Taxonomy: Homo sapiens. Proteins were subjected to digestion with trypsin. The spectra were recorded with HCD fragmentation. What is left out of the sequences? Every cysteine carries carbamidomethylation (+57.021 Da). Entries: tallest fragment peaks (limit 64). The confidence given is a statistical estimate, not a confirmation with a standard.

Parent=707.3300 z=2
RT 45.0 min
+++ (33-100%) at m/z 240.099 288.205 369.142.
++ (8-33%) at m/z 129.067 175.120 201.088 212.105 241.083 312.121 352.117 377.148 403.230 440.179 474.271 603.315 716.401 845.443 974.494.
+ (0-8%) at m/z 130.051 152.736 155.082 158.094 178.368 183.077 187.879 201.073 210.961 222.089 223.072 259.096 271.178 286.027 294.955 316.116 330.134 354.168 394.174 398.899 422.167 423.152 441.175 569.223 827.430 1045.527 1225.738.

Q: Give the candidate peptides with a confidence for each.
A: [-17.0265]-QQEAEELEADIR
Certainty: very high

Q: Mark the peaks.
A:
158.09  y1-NH3
175.12  y1
183.08  EA-H2O internal
201.09  EA internal
212.11  a2
222.09  b2-H2O
223.07  b2-NH3
240.10  b2
241.08  EE-H2O internal
259.10  EE internal
271.18  y2-NH3
288.21  y2
312.12  EAE-H2O internal
316.12  EAD internal
330.13  EAE internal
352.12  b3-NH3
369.14  b3
403.23  y3
422.17  b4-H2O
423.15  b4-NH3
440.18  b4
474.27  y4
569.22  b5
603.32  y5
716.40  y6
827.43  y7-H2O
845.44  y7
974.49  y8
1045.53  y9

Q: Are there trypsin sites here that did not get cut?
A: None present.

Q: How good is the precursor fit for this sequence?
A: We calculate m/z 707.3283, so the error is +2.5 ppm.

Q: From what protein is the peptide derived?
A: Tripartite motif-containing protein 5 (TRIM5, Q9C035), residues 153 to 164.